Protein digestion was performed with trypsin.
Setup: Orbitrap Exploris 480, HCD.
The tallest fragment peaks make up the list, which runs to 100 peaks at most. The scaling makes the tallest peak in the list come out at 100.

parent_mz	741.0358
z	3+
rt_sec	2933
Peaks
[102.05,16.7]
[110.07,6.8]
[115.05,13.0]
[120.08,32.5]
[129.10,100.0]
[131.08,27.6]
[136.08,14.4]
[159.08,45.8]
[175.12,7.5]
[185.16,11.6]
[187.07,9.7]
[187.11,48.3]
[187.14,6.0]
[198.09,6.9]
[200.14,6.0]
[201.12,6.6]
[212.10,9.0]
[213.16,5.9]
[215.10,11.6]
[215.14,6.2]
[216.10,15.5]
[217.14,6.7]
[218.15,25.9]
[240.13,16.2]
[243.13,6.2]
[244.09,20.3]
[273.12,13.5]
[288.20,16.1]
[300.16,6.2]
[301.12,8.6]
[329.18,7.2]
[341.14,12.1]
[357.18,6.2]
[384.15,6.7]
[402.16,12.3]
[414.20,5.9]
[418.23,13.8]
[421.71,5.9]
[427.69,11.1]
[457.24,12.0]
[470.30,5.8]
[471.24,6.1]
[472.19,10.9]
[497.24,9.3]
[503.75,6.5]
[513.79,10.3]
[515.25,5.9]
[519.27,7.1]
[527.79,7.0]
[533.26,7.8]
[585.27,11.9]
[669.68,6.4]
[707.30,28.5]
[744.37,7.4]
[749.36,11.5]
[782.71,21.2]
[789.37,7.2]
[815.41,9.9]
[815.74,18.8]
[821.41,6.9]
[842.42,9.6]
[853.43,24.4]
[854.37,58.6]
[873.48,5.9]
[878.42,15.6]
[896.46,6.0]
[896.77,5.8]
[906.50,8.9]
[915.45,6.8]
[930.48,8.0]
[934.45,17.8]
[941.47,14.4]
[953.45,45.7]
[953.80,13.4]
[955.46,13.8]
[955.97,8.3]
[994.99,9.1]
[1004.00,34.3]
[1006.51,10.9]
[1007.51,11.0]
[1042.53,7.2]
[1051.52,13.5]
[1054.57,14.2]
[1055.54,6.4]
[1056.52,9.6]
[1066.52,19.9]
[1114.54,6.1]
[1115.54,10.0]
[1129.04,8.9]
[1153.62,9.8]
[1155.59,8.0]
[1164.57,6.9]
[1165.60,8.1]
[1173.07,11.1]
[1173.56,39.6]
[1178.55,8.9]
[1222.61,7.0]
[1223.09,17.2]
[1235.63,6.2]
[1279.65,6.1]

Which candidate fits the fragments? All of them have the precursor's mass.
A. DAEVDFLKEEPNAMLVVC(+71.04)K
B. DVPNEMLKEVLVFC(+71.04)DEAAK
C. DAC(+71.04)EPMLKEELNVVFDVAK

Answer: B

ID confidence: 0.90
Explained peaks: 102.05 = immonium E; 120.08 = immonium F; 129.10 = y1-H2O; 187.11 = a2; 200.14 = y2-H2O; 201.12 = y2-NH3; 215.10 = b2; 218.15 = y2; 341.14 = int PNE; 418.23 = y4; 427.69 = y7++; 470.30 = int LKEV; 472.19 = int PNEM; 515.25 = y5-H2O; 533.26 = y5; 585.27 = int PNEML; 707.30 = y6; 854.37 = y7; 953.45 = y8; 955.46 = y16++; 994.99 = y17-H2O++; 1004.00 = y17++; 1056.52 = b9; 1066.52 = y9; 1155.59 = b10; 1165.60 = y10